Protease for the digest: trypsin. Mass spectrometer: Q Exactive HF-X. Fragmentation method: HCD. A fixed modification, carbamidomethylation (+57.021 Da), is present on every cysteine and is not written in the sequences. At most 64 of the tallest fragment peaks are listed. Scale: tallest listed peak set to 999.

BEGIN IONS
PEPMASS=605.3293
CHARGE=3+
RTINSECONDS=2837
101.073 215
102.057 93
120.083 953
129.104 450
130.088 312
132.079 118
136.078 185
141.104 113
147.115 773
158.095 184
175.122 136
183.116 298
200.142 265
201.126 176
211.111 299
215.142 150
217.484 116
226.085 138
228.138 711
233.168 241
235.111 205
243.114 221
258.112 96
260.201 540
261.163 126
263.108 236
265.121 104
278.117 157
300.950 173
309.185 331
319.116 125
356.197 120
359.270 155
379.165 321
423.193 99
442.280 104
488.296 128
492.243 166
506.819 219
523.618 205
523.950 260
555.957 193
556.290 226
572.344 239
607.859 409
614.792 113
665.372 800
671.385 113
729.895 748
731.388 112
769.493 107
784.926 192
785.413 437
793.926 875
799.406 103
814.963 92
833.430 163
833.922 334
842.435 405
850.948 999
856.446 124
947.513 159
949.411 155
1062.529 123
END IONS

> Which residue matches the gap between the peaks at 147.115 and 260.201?
The gap amounts to 113.086; the matching residue is leucine or isoleucine (L/I) at residue mass 113.084.

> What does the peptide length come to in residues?
16 amino acid residues.

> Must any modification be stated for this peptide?
None to report.

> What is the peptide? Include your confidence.
INQEDAMSRPIAEVLK (near certain)

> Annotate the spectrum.
101.073 imm(Q)
102.057 imm(E)
129.104 y1-H2O
130.088 y1-NH3
147.115 y1
200.142 a2
211.111 b2-NH3
228.138 b2
243.114 int(NQ)
258.112 int(QE)
260.201 y2
356.197 b3
359.270 y3
506.819 y9^2
572.344 y10^2
607.859 y11^2
665.372 y12^2
729.895 y13^2
769.493 y7
784.926 y14-H2O^2
785.413 y14-NH3^2
793.926 y14^2
842.435 y15-NH3^2
850.948 y15^2

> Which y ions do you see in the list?
y1, y2, y3, y7, y9, y10, y11, y12, y13, y14 and y15.

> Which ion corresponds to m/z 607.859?
At m/z 607.859 the ion is y11^2, which denotes the last 11 residues (AMSRPIAEVLK), charge 2+.